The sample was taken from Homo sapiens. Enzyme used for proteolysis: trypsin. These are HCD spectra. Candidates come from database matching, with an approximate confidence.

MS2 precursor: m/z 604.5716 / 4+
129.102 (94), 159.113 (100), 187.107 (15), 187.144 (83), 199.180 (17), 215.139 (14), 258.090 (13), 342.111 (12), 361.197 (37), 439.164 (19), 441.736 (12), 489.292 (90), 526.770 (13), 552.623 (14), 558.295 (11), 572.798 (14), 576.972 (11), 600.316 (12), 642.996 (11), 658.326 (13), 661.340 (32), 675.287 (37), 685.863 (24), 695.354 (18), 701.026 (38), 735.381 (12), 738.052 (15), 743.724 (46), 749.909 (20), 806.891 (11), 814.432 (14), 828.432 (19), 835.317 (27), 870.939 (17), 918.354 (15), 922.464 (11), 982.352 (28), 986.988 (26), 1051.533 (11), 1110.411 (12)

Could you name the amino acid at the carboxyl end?
Lysine, written K.

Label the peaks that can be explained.
mz,ion
129.102,y(1)-H2O+
159.113,a(2)+
187.107,b(2)+
489.292,y(3)+
552.623,b(14)+++
576.972,y(14)+++
600.316,precursor-NH3++++
642.996,b(17)+++
658.326,y(16)+++
661.340,y(5)+
685.863,y(11)++
701.026,y(17)+++
743.724,y(18)+++
749.909,y(12)++
814.432,y(13)++
828.432,b(14)++
922.464,y(15)++
986.988,y(16)++

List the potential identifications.
SVKKEDTEKERPVEVGDWRK [99%]

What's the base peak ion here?
m/z 159.113 is a(2)+: the first 2 residues (SV), charge 1+, minus CO.